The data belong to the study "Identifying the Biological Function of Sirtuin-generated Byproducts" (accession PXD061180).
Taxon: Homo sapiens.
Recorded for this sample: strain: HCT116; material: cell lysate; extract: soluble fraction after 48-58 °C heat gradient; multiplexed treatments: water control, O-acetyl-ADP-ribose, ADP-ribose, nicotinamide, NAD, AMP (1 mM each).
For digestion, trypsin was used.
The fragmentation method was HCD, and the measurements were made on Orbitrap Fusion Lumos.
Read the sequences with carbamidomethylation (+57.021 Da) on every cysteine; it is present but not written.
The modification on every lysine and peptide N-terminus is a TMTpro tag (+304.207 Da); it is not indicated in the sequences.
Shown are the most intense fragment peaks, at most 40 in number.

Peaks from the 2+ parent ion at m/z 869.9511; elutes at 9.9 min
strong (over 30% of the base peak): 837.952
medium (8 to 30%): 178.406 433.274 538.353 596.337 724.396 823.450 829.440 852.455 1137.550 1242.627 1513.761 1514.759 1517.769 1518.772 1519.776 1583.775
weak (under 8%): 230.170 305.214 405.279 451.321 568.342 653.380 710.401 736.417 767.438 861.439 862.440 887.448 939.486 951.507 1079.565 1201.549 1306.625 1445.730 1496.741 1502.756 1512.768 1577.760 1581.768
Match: QYQQSM(+15.99)DSK, 99%
Mods: oxidation on M6
Molecular formula: C61[13C]14H121N15[15N]4O25S
Precursor mass error: +1.4 ppm
Cleavages seen: 8 of 8
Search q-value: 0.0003
From protein: Small acidic protein (SMAP, O00193)
Location: 83-91
Measured neutral mass: 1737.888 Da
Specificity: one end was not made by the enzyme
Order not fixed by the main ion series: none
Assignments: 305.214 -> whole tag, 405.279 -> a1, 433.274 -> b1, 451.321 -> y1, 538.353 -> y2, 568.342 -> a2, 596.337 -> b2, 653.380 -> y3, 724.396 -> b3, 736.417 -> y4-CH4SO, 823.450 -> y5-CH4SO, 837.952 -> prec-CH4SO++, 852.455 -> b4, 861.439 -> prec-NH3++, 887.448 -> y5, 939.486 -> b5, 951.507 -> y6-CH4SO, 1079.565 -> y7-CH4SO, 1137.550 -> b7-CH4SO, 1201.549 -> b7, 1242.627 -> y8-CH4SO, 1306.625 -> y8